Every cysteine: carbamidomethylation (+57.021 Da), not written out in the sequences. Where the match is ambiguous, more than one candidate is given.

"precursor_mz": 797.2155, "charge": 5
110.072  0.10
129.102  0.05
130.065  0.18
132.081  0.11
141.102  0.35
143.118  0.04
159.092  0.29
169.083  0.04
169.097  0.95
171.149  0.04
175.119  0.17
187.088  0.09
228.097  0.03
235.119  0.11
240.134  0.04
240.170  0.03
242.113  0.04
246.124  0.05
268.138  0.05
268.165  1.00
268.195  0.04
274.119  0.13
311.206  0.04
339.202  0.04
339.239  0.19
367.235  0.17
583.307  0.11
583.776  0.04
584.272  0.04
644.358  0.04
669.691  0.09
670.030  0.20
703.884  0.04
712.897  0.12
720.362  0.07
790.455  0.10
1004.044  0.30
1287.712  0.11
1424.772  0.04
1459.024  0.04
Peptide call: INNAHTIGCNAVSWAPAVVPGSLIDHPSGQKPNYIKR
Confidence: tentative
Peaks accounted for:
110.072  Imm-H
159.092  Imm-W
175.119  y(1)
240.134  internal-APA
242.113  internal-PGS
268.165  internal-PAV
339.202  internal-APAV
367.235  internal-PAVV
583.307  internal-PGSLID
583.776  b(11)++
644.358  y(11)++
669.691  y(18)+++
670.030  y(18)+++ isotope
703.884  y(12)-H2O++
712.897  y(12)++
790.455  y(6)
1004.044  y(18)++
1287.712  y(11)
1424.772  y(12)

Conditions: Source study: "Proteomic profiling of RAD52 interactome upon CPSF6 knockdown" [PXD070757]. Species of origin: Homo sapiens. Recorded for this sample: strain: HEK293T; material: cells; genotype: control shRNA; extract: anti-FLAG immunoprecipitation. Cleaved with trypsin. Instrument: Q Exactive (fragmentation by HCD).